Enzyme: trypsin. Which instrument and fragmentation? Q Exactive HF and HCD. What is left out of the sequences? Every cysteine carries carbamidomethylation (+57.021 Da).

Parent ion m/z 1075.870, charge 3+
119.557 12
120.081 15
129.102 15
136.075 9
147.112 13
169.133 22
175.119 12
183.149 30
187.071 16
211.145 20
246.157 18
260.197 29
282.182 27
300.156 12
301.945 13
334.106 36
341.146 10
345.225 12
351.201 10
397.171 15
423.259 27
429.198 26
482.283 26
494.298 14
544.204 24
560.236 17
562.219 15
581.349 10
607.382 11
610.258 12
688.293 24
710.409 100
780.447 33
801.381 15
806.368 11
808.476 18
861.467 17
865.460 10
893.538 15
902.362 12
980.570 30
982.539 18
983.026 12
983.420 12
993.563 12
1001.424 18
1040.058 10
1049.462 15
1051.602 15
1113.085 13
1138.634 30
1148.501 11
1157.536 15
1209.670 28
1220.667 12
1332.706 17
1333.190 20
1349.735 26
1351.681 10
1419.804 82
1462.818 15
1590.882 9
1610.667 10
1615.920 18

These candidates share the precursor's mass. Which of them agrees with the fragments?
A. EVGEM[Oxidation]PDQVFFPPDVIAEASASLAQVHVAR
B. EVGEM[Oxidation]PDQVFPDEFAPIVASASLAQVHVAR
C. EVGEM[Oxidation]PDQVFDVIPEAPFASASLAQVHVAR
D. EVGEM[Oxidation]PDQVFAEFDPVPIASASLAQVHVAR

Answer: D

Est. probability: 0.99
Fragment ions: 120.081 = immonium F | 175.119 = y1 | 183.149 = int. PI-CO | 187.071 = int. GE | 211.145 = int. PI | 246.157 = y2 | 282.182 = int. PIA | 334.106 = int. GEM[Oxidation] | 341.146 = int. PDQ | 345.225 = y3 | 397.171 = b4-H2O | 482.283 = y4 | 544.204 = b5-H2O | 562.219 = b5 | 581.349 = y5 | 710.409 = y14²⁺ | 780.447 = y7 | 808.476 = y16²⁺ | 893.538 = y8 | 902.362 = b8 | 980.570 = y9 | 983.420 = b9-H2O | 1001.424 = b9 | 1051.602 = y10 | 1113.085 = y21²⁺ | 1138.634 = y11 | 1148.501 = b10 | 1209.670 = y12 | 1332.706 = y25²⁺ | 1419.804 = y14 | 1610.667 = b14 | 1615.920 = y16